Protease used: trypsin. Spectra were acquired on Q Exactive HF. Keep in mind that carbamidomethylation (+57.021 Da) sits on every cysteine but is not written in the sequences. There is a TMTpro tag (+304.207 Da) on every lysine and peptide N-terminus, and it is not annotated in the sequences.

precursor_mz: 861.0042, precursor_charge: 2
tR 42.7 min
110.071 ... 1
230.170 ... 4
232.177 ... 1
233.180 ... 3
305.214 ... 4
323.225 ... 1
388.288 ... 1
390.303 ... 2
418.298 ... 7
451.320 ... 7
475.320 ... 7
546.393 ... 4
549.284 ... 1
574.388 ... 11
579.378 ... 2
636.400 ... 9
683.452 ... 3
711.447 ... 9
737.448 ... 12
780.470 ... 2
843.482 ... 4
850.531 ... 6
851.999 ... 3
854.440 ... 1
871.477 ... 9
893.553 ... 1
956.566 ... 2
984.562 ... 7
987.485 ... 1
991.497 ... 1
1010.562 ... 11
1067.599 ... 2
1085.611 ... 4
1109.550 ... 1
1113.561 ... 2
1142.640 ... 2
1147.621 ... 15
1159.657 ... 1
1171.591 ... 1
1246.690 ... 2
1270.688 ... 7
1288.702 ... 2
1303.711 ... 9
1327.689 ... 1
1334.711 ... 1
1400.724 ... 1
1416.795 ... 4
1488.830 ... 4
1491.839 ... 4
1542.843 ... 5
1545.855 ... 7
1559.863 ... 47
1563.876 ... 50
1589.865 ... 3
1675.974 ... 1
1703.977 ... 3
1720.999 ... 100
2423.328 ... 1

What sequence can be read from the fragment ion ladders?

Neutral precursor mass: 1719.994 Da, from m/z 861.0042 at charge 2+.

y series, C-terminal end first, starting from the mass of water plus a proton (19.018):
y1 451.320: +432.302 = K(+304.21)
y2 579.378: +128.058 = Q
y3 636.400: +57.022 = G
y4 737.448: +101.048 = T
y5 850.531: +113.083 = L/I
y6 1010.562: +160.031 = C(+57.02)
y7 1147.621: +137.059 = H
y8 1246.690: +99.069 = V
y9 1303.711: +57.021 = G
Last y ion to whole peptide (MH+): 417.29 = L/I with the terminal +304.21

b ions: N-terminus first, starting mass one proton (1.007):
b1 418.298: +417.291 = L/I with the terminal +304.21
b2 475.320: +57.022 = G
b3 574.388: +99.068 = V
b4 711.447: +137.059 = H
b5 871.477: +160.030 = C(+57.02)
b6 984.562: +113.085 = L/I
b7 1085.611: +101.049 = T
b8 1142.640: +57.029 = G
b9 1270.688: +128.048 = Q
From the final b ion to the full peptide (MH+, water subtracted): 432.30 = K(+304.21)

Assigned peptide LGVHCITGQK, theoretical mass 1719.995 Da. These steps cannot tell L from I.

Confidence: confident
Ions assigned: imm(H) 110.071 | tag ion 305.214 | a(1) 390.303 | b(1) 418.298 | y(1) 451.320 | b(2) 475.320 | a(3) 546.393 | b(3) 574.388 | y(2) 579.378 | y(3) 636.400 | a(4) 683.452 | b(4) 711.447 | y(4) 737.448 | a(5) 843.482 | y(5) 850.531 | prec-H2O++ 851.999 | b(5) 871.477 | a(6) 956.566 | b(6) 984.562 | y(6) 1010.562 | b(7)-H2O 1067.599 | b(7) 1085.611 | b(8) 1142.640 | y(7) 1147.621 | y(8) 1246.690 | b(9) 1270.688 | y(9) 1303.711 | prec 1720.999